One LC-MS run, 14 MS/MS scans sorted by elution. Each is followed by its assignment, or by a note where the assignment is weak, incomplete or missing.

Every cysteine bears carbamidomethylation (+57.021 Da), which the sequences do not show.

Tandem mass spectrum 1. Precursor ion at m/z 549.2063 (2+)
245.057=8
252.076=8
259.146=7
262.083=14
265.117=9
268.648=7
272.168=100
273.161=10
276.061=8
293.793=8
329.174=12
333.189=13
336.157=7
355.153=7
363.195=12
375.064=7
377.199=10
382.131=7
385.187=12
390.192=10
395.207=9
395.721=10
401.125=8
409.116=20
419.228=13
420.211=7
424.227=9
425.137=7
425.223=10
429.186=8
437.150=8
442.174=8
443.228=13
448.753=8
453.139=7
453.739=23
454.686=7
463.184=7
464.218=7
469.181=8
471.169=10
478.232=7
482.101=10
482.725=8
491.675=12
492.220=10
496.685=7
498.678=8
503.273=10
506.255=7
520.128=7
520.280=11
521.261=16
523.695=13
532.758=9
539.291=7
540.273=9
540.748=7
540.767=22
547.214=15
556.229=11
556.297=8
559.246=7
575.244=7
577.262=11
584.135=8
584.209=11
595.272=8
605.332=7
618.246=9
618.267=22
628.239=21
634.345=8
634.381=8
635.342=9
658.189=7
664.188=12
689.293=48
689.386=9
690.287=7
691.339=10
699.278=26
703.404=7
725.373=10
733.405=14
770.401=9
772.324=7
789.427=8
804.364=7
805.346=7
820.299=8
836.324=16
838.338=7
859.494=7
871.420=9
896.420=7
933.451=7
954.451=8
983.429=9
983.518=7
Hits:
1. NM(ox)M(ox)AACDPR	toss-up
Explained peaks: 272.168 -> y2, 547.214 -> y4, 689.293 -> y6, 836.324 -> y7, 262.083 -> b2, 409.116 -> b3, 245.057 -> b2-NH3

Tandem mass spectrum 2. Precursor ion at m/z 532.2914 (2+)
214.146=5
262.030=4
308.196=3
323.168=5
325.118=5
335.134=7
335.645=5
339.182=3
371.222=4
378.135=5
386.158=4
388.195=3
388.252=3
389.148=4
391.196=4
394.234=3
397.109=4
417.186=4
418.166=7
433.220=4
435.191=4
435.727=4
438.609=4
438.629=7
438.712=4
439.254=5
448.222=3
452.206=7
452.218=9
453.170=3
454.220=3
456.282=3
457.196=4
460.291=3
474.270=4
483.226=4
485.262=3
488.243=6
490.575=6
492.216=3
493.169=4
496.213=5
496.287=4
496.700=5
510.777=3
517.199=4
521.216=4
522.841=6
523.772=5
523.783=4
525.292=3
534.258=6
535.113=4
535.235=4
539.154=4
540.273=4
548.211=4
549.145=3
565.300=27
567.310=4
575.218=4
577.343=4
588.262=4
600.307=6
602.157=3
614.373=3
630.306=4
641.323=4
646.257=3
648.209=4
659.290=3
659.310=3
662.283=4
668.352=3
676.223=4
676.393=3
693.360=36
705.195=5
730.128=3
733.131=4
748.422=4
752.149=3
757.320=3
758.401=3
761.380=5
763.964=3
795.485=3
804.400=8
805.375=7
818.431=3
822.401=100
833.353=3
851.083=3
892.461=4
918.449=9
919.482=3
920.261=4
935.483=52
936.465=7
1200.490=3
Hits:
1. KLEQLYNR	very likely
Monoisotopic mass: 1062.5822 Da
Residues whose order the peaks leave open: Y6-R8
Explained peaks: 452.218 -> y3, 565.300 -> y4, 693.360 -> y5, 822.401 -> y6, 935.483 -> y7, 371.222 -> b3, 435.191 -> y3-NH3, 804.400 -> y6-H2O, 805.375 -> y6-NH3, 918.449 -> y7-NH3, 758.401 -> b6-NH3, 523.783 -> prec-NH3^2+

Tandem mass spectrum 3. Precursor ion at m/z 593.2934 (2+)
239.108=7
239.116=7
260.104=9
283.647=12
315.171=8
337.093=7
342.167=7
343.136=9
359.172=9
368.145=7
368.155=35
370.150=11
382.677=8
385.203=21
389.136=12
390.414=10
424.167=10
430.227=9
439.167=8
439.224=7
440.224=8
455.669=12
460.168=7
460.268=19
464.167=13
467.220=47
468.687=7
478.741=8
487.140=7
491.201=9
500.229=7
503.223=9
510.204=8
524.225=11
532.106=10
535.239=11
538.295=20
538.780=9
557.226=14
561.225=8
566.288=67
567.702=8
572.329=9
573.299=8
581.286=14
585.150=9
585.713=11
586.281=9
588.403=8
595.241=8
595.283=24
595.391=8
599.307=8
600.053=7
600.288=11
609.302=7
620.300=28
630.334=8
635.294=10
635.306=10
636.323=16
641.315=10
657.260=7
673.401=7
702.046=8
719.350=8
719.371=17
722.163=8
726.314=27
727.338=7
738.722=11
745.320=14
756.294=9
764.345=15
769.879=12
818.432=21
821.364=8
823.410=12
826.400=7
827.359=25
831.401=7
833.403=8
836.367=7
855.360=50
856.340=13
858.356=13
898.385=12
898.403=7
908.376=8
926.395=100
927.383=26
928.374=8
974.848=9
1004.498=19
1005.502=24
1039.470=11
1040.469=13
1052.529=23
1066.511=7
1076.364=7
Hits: unknown

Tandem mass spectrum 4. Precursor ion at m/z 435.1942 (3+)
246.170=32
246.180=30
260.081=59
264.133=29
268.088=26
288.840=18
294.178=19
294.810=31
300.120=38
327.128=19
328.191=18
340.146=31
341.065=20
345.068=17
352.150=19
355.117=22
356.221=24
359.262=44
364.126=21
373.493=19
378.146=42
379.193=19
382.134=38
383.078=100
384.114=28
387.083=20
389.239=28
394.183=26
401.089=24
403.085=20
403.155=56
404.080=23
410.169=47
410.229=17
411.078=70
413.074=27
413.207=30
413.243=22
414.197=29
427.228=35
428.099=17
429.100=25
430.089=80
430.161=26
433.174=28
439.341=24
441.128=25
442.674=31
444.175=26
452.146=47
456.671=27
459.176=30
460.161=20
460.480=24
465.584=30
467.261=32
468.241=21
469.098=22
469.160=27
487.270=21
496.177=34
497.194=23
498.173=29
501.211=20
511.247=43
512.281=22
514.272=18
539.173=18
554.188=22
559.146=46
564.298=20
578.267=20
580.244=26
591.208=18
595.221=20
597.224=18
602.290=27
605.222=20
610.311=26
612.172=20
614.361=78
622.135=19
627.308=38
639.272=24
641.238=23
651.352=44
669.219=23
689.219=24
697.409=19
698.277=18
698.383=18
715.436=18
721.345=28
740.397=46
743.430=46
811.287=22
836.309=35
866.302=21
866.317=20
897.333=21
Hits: no confident match

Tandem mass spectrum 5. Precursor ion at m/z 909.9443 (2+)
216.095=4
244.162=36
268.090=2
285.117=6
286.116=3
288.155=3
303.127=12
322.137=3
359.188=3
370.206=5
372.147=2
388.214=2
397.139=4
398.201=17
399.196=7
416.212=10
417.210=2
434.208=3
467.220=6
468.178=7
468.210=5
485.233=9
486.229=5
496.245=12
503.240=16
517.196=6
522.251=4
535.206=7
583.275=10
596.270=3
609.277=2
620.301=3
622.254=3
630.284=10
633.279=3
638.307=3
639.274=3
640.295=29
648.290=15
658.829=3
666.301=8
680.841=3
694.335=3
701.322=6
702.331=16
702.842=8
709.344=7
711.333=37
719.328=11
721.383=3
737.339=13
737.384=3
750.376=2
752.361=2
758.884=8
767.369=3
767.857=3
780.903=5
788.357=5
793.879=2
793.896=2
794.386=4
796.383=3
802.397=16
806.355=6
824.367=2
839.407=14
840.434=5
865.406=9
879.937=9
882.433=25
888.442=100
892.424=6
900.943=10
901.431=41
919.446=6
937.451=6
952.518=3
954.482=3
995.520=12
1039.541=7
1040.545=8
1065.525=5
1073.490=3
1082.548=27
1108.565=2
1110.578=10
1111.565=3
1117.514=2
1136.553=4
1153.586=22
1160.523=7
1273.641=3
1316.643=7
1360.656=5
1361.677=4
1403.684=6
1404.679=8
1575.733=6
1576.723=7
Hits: no peptide assigned

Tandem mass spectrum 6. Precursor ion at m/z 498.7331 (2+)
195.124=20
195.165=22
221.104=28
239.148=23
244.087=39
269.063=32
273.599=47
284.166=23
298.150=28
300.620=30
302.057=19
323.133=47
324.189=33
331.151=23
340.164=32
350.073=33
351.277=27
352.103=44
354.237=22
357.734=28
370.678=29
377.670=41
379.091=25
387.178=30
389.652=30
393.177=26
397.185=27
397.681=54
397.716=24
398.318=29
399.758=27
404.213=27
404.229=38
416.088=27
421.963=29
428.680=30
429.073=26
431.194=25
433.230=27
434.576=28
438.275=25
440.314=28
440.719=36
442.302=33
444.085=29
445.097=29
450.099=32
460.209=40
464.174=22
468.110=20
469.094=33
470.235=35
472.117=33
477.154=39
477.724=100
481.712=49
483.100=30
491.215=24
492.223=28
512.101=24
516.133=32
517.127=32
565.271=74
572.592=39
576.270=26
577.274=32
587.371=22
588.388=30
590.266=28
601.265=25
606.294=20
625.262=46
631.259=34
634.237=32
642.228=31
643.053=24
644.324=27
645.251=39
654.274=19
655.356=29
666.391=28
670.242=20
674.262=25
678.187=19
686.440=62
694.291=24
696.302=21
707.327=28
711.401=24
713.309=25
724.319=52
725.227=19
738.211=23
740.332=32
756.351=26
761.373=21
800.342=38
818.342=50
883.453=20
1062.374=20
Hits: not identified

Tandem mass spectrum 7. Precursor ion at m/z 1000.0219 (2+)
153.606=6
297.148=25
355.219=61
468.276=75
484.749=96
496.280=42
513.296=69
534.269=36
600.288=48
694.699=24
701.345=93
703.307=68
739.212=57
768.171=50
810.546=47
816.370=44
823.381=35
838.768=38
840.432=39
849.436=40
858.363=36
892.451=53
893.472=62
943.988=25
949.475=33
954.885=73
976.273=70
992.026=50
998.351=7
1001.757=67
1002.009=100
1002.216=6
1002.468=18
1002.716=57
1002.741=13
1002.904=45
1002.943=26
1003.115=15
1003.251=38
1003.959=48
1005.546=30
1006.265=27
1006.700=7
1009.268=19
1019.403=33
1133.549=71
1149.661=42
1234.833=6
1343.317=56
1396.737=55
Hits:
1. ITANLPQKPSGGTSICGGLK	very likely
Monoisotopic mass: 1998.0568 Da
Residues whose order the peaks leave open: I1-L5, P6-K8, P9-S10, G12-I15, C16-K20
Explained peaks: 534.269 -> y5, 892.451 -> y9, 949.475 -> y10, 1133.549 -> y12, 513.296 -> b5, 496.280 -> b5-NH3

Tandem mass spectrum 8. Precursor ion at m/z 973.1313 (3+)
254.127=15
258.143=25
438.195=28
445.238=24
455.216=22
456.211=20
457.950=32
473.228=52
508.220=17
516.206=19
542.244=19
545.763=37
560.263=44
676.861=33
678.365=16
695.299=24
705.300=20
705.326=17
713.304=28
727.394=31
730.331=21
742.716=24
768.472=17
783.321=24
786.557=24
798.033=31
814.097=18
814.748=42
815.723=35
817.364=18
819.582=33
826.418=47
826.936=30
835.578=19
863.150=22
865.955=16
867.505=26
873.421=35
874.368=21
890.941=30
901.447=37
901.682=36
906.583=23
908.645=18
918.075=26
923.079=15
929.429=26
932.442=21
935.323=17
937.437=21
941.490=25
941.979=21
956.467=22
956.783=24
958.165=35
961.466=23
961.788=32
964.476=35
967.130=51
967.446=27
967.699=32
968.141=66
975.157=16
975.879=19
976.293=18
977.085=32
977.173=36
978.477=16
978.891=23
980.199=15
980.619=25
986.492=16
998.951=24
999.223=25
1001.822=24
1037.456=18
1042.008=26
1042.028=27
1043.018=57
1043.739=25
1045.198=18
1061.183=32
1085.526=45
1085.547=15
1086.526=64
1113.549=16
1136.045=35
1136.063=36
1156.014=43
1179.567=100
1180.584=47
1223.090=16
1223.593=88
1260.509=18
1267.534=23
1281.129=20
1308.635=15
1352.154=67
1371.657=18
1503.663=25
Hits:
1. TNSGISSTSGGSTEPTTPDSERPAQALLR	very likely
Monoisotopic mass: 2916.4061 Da
Residues whose order the peaks leave open: T1-N2, S3-I5, G10-S12, T13-T16, P18-R22, P23-R29
Explained peaks: 768.472 -> y7, 676.861 -> y12^2+, 727.394 -> y13^2+, 941.490 -> y17^2+, 1042.028 -> y20^2+, 1085.547 -> y21^2+, 1136.063 -> y22^2+, 1179.567 -> y23^2+, 1223.090 -> y24^2+, 901.447 -> y27^3+, 473.228 -> b5, 560.263 -> b6, 455.216 -> b5-H2O, 456.211 -> b5-NH3, 730.331 -> b8-H2O, 817.364 -> b9-H2O, 445.238 -> a5, 967.130 -> prec-H2O^3+

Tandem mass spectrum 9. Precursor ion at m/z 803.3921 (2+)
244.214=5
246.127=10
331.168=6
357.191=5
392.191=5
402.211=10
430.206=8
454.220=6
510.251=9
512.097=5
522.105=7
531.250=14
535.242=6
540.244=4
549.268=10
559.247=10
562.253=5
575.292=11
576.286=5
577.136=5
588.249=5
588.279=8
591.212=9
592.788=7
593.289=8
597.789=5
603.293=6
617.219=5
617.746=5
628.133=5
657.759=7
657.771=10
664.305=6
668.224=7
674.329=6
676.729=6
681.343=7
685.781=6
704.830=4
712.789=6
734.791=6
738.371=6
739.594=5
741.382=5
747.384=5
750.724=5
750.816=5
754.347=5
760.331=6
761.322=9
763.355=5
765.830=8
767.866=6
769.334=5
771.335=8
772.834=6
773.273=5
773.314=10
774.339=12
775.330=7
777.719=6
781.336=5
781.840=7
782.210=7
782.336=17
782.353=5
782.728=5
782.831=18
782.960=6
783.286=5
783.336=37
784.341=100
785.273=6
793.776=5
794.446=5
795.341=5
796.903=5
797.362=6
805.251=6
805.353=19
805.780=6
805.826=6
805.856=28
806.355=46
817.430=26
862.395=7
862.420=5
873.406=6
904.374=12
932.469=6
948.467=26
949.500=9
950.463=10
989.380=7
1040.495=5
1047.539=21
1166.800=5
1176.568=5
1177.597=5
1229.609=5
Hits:
1. AGGPFEVMAQQTLEK	very likely
Monoisotopic mass: 1604.7868 Da
Residues whose order the peaks leave open: G2-F5, A9-K15
Explained peaks: 817.430 -> y7, 948.467 -> y8, 1047.539 -> y9, 1176.568 -> y10, 767.866 -> y14^2+, 430.206 -> b5, 559.247 -> b6, 771.335 -> b8-H2O, 402.211 -> a5, 531.250 -> a6

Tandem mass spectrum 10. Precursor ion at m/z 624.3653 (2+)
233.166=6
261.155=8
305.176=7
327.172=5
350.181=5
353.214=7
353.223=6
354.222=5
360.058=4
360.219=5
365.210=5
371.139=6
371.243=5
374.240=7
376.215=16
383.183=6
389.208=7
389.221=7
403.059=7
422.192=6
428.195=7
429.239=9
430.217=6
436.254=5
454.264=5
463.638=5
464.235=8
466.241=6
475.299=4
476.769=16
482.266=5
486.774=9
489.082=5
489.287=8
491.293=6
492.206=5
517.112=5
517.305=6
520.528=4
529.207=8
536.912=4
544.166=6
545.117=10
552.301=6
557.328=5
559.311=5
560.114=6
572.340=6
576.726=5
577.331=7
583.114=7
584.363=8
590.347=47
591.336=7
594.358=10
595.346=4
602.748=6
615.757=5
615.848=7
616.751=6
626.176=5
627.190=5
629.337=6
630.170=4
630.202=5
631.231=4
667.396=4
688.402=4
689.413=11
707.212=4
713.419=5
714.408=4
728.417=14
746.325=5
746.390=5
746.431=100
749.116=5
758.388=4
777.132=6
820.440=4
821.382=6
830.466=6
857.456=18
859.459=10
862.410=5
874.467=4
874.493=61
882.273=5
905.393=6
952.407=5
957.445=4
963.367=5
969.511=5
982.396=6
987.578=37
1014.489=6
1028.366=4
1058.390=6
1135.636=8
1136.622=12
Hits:
1. LFLQGVTLAGTK	near certain
Monoisotopic mass: 1246.7285 Da
Residues whose order the peaks leave open: L1-F2, T7-L8, G10-K12
Explained peaks: 305.176 -> y3, 376.215 -> y4, 590.347 -> y6, 689.413 -> y7, 746.431 -> y8, 874.493 -> y9, 987.578 -> y10, 261.155 -> b2, 374.240 -> b3, 572.340 -> y6-H2O, 728.417 -> y8-H2O, 365.210 -> y8-NH3^2+, 857.456 -> y9-NH3, 429.239 -> y9-NH3^2+, 559.311 -> y11-NH3^2+, 233.166 -> a2, 615.848 -> prec-NH3^2+

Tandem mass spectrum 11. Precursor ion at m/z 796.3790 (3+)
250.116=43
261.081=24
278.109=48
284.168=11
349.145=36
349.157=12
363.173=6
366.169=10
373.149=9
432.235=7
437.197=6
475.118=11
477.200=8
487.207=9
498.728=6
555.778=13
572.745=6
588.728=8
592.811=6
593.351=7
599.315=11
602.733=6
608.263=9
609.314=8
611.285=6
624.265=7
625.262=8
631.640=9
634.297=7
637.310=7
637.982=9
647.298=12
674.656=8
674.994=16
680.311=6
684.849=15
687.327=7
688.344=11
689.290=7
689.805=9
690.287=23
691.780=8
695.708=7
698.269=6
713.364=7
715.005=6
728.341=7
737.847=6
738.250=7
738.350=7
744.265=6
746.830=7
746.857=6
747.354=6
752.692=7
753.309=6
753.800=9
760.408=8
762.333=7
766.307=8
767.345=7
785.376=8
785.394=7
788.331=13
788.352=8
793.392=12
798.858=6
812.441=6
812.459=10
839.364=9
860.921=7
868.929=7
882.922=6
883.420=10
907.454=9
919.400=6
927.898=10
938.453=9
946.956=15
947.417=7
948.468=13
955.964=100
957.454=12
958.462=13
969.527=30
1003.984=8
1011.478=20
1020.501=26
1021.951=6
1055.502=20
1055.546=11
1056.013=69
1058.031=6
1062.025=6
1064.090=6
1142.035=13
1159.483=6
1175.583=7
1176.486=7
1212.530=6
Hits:
1. NYAQPEVLCHTFDTLSNLHK	very likely
Monoisotopic mass: 2386.1376 Da
Residues whose order the peaks leave open: N1-Y2, E6-V7, L8-H10, T11-D13, T14-L18, H19-K20
Explained peaks: 284.168 -> y2, 812.459 -> y7, 1175.583 -> y10, 793.392 -> y13^2+, 907.454 -> y15^2+, 955.964 -> y16^2+, 1055.502 -> y18^2+, 278.109 -> b2, 349.145 -> b3, 477.200 -> b4, 1212.530 -> b10, 788.352 -> b13^2+, 728.341 -> y12-NH3^2+, 946.956 -> y16-H2O^2+, 1011.478 -> y17-NH3^2+, 261.081 -> b2-NH3, 250.116 -> a2

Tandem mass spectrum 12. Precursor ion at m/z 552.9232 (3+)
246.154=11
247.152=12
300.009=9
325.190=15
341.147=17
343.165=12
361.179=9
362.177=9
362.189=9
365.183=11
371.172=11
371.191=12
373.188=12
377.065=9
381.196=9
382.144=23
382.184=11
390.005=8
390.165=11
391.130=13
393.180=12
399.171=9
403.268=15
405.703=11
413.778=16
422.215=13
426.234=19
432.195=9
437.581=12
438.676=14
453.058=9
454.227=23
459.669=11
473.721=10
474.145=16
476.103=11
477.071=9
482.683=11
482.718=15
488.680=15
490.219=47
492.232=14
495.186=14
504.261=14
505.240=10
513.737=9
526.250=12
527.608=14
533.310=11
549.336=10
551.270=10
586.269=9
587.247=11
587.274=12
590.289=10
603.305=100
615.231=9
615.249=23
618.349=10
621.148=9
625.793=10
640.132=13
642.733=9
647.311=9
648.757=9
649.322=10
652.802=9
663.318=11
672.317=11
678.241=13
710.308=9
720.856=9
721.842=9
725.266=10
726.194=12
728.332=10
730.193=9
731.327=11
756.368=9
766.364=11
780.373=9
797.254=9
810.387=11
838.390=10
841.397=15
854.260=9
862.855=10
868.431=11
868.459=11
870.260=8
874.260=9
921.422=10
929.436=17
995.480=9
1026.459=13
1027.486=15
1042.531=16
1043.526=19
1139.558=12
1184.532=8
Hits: no reliable match

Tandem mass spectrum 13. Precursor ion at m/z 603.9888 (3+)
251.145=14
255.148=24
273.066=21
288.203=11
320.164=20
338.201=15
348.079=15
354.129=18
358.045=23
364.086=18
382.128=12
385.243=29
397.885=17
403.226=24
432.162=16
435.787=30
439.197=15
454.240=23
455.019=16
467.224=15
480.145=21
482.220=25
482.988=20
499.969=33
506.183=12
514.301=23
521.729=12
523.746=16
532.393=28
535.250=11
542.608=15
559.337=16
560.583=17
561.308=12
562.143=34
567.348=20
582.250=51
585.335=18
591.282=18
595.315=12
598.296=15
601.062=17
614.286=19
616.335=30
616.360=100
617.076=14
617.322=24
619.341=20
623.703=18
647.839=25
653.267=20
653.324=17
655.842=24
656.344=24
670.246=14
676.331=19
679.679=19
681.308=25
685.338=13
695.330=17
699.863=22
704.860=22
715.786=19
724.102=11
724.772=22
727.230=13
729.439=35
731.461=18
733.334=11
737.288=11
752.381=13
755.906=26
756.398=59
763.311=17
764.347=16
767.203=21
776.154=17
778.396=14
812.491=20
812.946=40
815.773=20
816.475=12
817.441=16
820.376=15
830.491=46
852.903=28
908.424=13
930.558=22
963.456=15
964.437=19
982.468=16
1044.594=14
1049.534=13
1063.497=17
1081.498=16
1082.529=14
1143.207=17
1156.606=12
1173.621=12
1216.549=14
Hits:
1. WILSHEDVTLGELLGK	near certain
Monoisotopic mass: 1808.9672 Da
Residues whose order the peaks leave open: W1-I2, L3-S4, D7-V8, E12-K16
Explained peaks: 559.337 -> y5, 616.360 -> y6, 729.439 -> y7, 830.491 -> y8, 1044.594 -> y10, 1173.621 -> y11, 655.842 -> y12^2+, 755.906 -> y14^2+, 812.491 -> y8-H2O, 1156.606 -> y11-NH3, 1063.497 -> b9-H2O, 656.344 -> y12^2+ iso1

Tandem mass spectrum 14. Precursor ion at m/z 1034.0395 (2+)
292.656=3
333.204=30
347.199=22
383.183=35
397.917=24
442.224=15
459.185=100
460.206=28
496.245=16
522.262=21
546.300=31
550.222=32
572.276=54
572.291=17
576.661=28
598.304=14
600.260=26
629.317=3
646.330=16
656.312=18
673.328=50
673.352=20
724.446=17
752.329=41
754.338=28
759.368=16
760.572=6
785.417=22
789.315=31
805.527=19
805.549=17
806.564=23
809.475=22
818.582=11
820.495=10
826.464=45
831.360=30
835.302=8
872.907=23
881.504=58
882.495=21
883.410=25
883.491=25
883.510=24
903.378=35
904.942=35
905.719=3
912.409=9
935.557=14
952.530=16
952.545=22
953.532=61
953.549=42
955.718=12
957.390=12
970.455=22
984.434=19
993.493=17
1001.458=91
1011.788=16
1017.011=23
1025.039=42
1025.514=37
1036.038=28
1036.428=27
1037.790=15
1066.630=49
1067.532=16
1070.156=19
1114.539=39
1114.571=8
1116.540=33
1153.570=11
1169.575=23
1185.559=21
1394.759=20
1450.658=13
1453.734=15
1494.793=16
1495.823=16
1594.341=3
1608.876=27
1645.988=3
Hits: no peptide assigned

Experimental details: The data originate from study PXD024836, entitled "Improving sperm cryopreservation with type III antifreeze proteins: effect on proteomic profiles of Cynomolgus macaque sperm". Protease: trypsin. Run on timsTOF Pro.